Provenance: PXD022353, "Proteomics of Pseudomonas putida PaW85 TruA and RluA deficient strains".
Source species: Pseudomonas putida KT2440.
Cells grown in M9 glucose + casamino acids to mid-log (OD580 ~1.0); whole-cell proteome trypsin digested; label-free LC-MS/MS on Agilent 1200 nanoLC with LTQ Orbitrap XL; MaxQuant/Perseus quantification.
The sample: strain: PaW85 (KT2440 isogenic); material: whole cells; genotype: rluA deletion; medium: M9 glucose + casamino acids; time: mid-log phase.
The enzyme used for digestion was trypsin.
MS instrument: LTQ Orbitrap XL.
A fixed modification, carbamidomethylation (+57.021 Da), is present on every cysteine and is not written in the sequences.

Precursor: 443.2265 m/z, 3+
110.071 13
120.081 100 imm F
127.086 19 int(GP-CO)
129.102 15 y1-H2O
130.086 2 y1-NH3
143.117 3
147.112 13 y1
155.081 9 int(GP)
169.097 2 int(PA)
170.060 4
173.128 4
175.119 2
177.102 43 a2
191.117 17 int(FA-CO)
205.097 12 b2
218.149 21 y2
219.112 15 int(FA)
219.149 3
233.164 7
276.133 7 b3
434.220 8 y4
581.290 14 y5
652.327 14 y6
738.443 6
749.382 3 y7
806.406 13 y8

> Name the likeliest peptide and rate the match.
GFAFVGPAFTDAK
Confidence: near certain

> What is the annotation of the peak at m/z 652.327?
The ion at m/z 652.327 is y6, corresponding to the last 6 residues (AFTDAK), charge 1+.

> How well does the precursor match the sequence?
By calculation the m/z is 443.2276, which means an error of -2.4 ppm.

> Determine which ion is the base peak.
m/z 120.081 is assigned as imm F, that is, the immonium ion of phenylalanine.